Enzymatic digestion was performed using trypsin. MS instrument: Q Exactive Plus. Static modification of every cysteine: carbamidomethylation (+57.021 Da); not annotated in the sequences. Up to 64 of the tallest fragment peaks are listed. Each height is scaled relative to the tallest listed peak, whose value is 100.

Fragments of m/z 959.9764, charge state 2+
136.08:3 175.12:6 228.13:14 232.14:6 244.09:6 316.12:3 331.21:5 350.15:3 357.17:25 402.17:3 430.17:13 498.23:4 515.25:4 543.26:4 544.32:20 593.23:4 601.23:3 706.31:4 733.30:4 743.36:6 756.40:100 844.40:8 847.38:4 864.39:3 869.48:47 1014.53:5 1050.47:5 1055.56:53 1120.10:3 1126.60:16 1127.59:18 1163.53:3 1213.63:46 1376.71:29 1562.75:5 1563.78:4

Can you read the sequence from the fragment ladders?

Given a precursor m/z of 959.9764 and a charge of 2+, the neutral mass equals 1917.938 Da.

y series, reading in from the C-terminus, initial value water plus a proton (19.018):
y1 175.12: +156.10 = R
y2 232.14: +57.02 = G
y3 331.21: +99.07 = V
y5 544.32: +213.11 = a gap that fits G + R, or N + V (order open)
y7 756.40: +212.08 = a gap that fits D + P (order open)
y8 869.48: +113.08 = L/I
y9 1055.56: +186.08 = W
y10 1126.60: +71.04 = A
y11 1213.63: +87.03 = S
y12 1376.71: +163.08 = Y
The gap from the last y ion to the whole peptide (MH+) is 542.24, which corresponds to a gap of unknown composition

Take a proton (1.007) as the start and read the b series from the N-terminus:
b2 228.13: +227.12 = a gap that fits A + R, or L/I + N, or Q + V (order open)
b3 357.17: +129.04 = E
b4 543.26: +186.09 = W
b5 706.31: +163.05 = Y
b7 864.39: +158.08 = a gap that fits A + S, or G + T (order open)
b8 1050.47: +186.08 = W

Result: {227.12}EWYSAWL{212.08}{213.11}VGR, incomplete where a mass is shown. Each L may be isoleucine.

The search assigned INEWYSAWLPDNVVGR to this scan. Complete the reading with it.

Gap 227.12 -> IN (227.127)
Gap 212.08 -> PD (212.080)
Gap 213.11 -> NV (213.111)
The peptide's calculated mass is 1917.937 Da.

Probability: 99%
Ions assigned: 136.08 = imm. Y; 175.12 = y1; 228.13 = b2; 232.14 = y2; 244.09 = internal NE; 331.21 = y3; 350.15 = internal WY; 357.17 = b3; 430.17 = internal NEW; 543.26 = b4; 544.32 = y5; 593.23 = internal NEWY; 706.31 = b5; 756.40 = y7; 847.38 = b7-NH3; 864.39 = b7; 869.48 = y8; 1050.47 = b8; 1055.56 = y9; 1126.60 = y10; 1163.53 = b9; 1213.63 = y11; 1376.71 = y12; 1562.75 = y13